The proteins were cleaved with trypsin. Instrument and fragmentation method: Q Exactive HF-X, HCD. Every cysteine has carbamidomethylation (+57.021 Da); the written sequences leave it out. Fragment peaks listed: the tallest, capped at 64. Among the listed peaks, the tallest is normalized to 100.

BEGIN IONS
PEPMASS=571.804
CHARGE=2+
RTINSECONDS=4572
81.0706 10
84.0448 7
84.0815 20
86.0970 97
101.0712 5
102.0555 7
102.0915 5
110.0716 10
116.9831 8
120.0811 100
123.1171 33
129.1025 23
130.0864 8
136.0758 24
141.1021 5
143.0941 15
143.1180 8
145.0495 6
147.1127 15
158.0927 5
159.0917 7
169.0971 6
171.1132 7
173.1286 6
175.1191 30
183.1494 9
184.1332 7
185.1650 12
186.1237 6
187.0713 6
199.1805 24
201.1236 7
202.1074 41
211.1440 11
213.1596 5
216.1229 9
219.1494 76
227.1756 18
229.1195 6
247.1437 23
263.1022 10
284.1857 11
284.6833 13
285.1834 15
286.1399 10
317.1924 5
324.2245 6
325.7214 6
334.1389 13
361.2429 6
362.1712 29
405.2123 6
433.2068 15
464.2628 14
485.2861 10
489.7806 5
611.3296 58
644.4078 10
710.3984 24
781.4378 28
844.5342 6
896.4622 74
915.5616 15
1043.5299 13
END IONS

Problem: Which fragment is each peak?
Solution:
  120.0811 imm(F)
  143.1180 int(AV-28)
  158.0927 y1-17
  171.1132 int(AV)
  175.1191 y1
  187.0713 int(DA)
  219.1494 a2
  247.1437 b2
  263.1022 int(FD)
  286.1399 int(DAV)
  317.1924 y3
  334.1389 int(FDA)
  362.1712 b3
  405.2123 a4
  433.2068 b4
  464.2628 y4
  611.3296 y5
  710.3984 y6
  781.4378 y7
  896.4622 y8
  1043.5299 y9

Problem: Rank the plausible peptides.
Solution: VFDAVFFAAR, probability 99%

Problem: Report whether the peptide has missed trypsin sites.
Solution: No, none.

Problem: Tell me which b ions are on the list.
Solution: b2, b3 and b4.